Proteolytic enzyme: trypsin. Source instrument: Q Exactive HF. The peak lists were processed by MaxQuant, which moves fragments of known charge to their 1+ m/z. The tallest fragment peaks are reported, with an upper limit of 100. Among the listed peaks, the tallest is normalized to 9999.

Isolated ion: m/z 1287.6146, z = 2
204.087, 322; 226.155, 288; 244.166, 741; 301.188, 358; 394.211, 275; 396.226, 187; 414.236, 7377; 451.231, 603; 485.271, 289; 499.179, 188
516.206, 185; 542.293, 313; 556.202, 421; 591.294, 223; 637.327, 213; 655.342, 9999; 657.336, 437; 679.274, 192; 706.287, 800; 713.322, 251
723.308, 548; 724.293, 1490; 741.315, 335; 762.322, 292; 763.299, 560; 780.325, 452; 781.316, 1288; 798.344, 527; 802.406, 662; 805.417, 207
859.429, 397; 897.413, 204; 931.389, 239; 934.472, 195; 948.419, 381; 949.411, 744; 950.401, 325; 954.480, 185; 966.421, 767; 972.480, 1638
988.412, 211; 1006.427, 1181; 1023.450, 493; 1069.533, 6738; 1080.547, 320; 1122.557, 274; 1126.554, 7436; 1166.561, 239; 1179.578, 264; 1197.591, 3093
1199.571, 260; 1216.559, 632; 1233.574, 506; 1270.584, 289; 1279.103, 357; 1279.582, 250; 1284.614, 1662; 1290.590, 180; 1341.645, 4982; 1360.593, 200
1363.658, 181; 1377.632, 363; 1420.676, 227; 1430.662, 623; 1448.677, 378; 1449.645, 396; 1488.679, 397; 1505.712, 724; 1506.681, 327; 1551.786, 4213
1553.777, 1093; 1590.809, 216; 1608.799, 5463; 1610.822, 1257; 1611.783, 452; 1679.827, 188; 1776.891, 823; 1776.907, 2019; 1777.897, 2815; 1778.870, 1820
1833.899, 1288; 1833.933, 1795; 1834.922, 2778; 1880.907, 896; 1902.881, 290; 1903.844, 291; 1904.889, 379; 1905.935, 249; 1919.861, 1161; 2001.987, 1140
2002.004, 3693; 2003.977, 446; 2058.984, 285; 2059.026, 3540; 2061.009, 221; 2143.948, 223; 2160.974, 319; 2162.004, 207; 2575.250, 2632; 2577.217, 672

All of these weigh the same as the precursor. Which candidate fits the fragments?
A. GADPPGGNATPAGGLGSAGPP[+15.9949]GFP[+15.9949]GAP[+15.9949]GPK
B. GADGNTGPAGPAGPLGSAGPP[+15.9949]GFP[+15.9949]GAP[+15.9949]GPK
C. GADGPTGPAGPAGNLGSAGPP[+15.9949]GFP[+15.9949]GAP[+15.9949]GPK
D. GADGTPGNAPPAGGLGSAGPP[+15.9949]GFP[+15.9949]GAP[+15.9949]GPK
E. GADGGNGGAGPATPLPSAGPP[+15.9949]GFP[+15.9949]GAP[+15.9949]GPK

B, sequence GADGNTGPAGPAGPLGSAGPP[+15.9949]GFP[+15.9949]GAP[+15.9949]GPK.

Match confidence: 0.90
Fragment assignments:
* 244.166 = y2
* 301.188 = y3
* 414.236 = y4
* 485.271 = y5
* 542.293 = y6
* 655.342 = y7
* 802.406 = y8
* 859.429 = y9
* 972.480 = y10
* 1069.533 = y11
* 1126.554 = y12
* 1197.591 = y13
* 1284.614 = y14
* 1341.645 = y15
* 1551.786 = y17
* 1608.799 = y18
* 1679.827 = y19
* 1776.891 = y20
* 1833.899 = y21
* 2002.004 = y23
* 2059.026 = y24
* 1080.547 = y25^2+
* 516.206 = b6
* 741.315 = b9
* 798.344 = b10
* 966.421 = b12
* 1023.450 = b13
* 1233.574 = b15
* 1290.590 = b16
* 1377.632 = b17
* 1448.677 = b18
* 1505.712 = b19
* 1919.861 = b23
* 2160.974 = b26
* 226.155 = y2-H2O
* 396.226 = y4-H2O
* 1590.809 = y18-H2O
* 499.179 = b6-NH3
* 556.202 = b7-NH3
* 723.308 = b9-H2O
* 724.293 = b9-NH3
* 780.325 = b10-H2O
* 781.316 = b10-NH3
* 948.419 = b12-H2O
* 949.411 = b12-NH3
* 1006.427 = b13-NH3
* 1216.559 = b15-NH3
* 1360.593 = b17-NH3
* 1430.662 = b18-H2O
* 1488.679 = b19-NH3
* 1902.881 = b23-NH3
* 2143.948 = b26-NH3
* 713.322 = a9
* 1420.676 = a18
* 1279.103 = prec-NH3^2+
* 394.211 = int. PAGPA
* 451.231 = int. PAGPAG